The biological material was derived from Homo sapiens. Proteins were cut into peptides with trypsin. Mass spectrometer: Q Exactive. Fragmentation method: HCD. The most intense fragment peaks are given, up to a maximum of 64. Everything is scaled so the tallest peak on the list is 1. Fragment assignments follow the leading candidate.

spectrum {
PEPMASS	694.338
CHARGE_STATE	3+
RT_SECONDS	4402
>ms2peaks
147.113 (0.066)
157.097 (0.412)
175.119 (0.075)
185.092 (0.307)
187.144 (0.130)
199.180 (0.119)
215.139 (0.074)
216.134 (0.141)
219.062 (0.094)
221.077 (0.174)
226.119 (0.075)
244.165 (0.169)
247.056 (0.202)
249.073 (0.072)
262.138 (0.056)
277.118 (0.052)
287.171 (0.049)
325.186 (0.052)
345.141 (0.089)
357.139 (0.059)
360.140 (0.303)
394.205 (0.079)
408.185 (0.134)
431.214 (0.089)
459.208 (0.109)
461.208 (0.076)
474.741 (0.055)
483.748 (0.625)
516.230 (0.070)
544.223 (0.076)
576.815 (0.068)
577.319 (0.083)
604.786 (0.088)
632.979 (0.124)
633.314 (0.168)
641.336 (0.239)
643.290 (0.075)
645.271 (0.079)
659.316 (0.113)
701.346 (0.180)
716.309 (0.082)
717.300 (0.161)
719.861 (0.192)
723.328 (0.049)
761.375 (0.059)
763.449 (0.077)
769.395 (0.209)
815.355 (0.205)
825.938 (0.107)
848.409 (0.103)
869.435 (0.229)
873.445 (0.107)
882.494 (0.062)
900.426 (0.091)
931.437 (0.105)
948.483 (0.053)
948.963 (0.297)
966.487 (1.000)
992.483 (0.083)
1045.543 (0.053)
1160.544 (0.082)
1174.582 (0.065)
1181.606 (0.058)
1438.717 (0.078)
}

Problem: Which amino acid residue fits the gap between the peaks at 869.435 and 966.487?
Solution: Peak-to-peak difference 97.052; matches proline (P), residue mass 97.053.

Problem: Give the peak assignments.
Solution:
147.113,y1 +K
244.165,y2 +P
701.346,y7
869.435,y9 +PA
966.487,y10 +P
483.748,y10^2+
1181.606,y12 +SK
1438.717,y15 +GEA
719.861,y15^2+
769.395,y16^2+ +V
825.938,y17^2+ +L
948.963,y19^2+ +PC(mmts)
632.979,y19^3+
992.483,y20^2+ +S
185.092,b2 +PS
544.223,b5 +PC(mmts)L
643.290,b6 +V
948.483,y10-H2O
474.741,y10-H2O^2+
157.097,a2
516.230,a5
216.134,SK internal
219.062,PC(mmts)-CO internal
247.056,PC(mmts) internal
287.171,ASK internal
345.141,GEAS internal
360.140,PC(mmts)L internal
459.208,PC(mmts)LV internal
645.271,PC(mmts)LVGE internal
633.314,y19^3+ isotope

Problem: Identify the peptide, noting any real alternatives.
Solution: PSPC(mmts)LVGEASKPPAPSEGSPK (prob. 0.99)